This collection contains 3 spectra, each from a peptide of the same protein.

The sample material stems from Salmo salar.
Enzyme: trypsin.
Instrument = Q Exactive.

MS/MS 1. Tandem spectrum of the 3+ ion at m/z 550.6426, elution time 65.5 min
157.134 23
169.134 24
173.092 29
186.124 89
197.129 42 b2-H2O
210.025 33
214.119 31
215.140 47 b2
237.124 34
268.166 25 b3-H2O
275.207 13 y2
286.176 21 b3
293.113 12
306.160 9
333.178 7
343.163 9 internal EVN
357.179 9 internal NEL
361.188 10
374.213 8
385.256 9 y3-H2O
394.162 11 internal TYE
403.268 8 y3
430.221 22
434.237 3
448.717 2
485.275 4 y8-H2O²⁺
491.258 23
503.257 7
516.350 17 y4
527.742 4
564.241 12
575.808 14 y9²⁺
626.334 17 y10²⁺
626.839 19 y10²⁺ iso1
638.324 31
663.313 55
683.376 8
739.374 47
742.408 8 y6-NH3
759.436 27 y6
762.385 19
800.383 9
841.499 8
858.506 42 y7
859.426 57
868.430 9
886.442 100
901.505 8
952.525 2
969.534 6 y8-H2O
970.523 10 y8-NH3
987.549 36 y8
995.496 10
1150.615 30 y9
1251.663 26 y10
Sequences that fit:
* ITALTYEVNELQKK 99%

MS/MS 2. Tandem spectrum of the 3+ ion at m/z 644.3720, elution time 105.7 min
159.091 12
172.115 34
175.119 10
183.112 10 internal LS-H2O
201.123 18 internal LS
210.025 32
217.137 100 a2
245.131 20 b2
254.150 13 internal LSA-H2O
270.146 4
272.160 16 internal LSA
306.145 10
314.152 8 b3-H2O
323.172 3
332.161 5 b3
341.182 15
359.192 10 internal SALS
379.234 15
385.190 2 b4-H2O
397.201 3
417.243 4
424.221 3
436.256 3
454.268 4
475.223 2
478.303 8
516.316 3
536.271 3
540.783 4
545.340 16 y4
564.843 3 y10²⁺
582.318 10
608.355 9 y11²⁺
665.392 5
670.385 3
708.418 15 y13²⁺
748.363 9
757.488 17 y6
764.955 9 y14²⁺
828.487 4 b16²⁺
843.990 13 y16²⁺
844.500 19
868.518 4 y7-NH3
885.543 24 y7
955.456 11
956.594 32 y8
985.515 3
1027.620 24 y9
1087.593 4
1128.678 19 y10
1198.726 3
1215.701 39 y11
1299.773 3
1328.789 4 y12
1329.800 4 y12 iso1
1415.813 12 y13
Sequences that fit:
* MLSALSLSTAAQIVRLEK 99%

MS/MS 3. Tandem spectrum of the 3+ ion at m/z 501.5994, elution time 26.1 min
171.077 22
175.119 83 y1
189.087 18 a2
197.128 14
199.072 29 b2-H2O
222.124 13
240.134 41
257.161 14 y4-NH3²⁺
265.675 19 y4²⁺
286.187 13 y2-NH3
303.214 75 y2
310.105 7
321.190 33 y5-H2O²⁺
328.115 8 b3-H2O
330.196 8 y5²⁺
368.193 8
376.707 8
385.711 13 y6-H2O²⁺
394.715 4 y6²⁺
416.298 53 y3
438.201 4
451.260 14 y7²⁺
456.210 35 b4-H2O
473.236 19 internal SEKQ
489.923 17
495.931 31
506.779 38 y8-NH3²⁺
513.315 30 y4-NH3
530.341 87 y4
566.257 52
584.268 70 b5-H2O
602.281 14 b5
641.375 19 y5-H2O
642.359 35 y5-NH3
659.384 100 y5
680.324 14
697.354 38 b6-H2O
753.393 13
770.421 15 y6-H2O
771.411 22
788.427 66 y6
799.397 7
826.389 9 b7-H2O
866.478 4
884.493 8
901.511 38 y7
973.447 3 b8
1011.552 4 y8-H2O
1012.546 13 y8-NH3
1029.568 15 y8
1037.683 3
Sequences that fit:
* ESEKQLEENIKR 99%

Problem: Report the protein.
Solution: Leucine-rich repeat-containing protein DDB_G0290503 isoform X1 (LOC106569441, A0ABM3CUI0).